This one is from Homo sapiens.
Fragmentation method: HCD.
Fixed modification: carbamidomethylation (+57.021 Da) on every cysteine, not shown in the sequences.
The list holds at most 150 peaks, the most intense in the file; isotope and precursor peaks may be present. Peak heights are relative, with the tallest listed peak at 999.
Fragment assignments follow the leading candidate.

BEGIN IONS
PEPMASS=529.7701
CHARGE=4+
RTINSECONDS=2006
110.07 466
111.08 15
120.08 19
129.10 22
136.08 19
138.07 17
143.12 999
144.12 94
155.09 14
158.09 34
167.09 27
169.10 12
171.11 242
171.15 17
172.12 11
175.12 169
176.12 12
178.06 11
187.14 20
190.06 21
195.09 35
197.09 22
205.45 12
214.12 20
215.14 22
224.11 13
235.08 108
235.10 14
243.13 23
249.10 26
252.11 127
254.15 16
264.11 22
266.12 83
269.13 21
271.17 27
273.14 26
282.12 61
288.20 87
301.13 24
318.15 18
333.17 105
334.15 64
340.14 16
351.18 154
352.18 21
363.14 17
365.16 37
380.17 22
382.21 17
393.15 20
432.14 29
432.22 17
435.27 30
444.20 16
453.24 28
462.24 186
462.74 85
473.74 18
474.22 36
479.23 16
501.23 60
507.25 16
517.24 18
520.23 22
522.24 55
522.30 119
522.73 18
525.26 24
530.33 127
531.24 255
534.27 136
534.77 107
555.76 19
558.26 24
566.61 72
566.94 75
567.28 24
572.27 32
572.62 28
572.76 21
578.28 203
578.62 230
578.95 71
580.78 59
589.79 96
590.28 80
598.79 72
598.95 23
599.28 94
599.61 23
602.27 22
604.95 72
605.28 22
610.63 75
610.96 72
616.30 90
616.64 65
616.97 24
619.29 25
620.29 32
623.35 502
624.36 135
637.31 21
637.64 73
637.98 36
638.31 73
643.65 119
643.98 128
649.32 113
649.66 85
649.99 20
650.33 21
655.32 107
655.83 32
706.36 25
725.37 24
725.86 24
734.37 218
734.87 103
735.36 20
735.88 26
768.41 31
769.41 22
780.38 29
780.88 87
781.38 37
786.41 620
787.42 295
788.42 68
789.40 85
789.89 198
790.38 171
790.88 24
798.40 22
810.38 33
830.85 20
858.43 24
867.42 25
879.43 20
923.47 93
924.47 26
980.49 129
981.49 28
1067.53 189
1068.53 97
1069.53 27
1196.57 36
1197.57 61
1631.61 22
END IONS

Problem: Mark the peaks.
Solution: 143.12 a2+ | 786.41 y6+ | 623.35 y5+ | 110.07 Imm-H | 787.42 y6+ 13C | 171.11 b2+ | 578.62 y15+++ 13C | 734.37 y13++ | 578.28 y15+++ | 789.89 y14-NH3++ | 1067.53 y9+ | 462.24 y7++ | 790.38 y14-NH3++ 13C | 175.12 y1+ | 351.18 internal VNH | 534.27 y9++ | 624.36 y5+ 13C | 980.49 y8+ | 252.11 internal NH | 522.30 y4+ | 649.32 y17+++ | 534.77 y9++ 13C | 734.87 y13++ 13C | 1068.53 y9+ 13C | 589.79 y10-H2O++ | 144.12 a2+ 13C | 923.47 y7+ | 616.30 y16+++ | 288.20 y2+ | 462.74 y7++ 13C | 649.66 y17+++ 13C | 789.40 b8-H2O+ | 266.12 internal HQ | 590.28 y10-H2O++ 13C | 598.79 y10++ | 578.95 y15+++ 13C2 | 788.42 y6+ 13C2 | 616.64 y16+++ 13C | 282.12 internal SGH | 1196.57 y10+ | 195.09 internal GH | 158.09 y1-NH3+ | 768.41 y6-H2O+ | 435.27 y3+ | 453.24 y7-H2O++ | 981.49 y8+ 13C | 1069.53 y9+ 13C2 | 167.09 internal GH-CO | 271.17 y2-NH3+ | 924.47 y7+ 13C | 273.14 internal HY-CO | 706.36 b7+ | 790.88 y14-NH3++ 13C2 | 616.97 y16+++ 13C2 | 725.86 y13-NH3++ | 301.13 internal HY | 725.37 y13-H2O++ | 243.13 internal LE | 798.40 y14++ | 264.11 internal SGH-H2O | 215.14 internal TL | 380.17 internal NHQ | 352.18 internal VNH 13C | 187.14 internal TL-CO | 649.99 y17+++ 13C2 | 214.12 internal VN | 120.08 Imm-F | 136.08 Imm-Y | 479.23 internal VNHQ | 111.08 Imm-H 13C | 224.11 internal NH-CO | 176.12 y1+ 13C | 172.12 b2+ 13C

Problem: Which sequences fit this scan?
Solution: AVVNHQGTLESGHYTSFIR
Confidence: near certain, 99%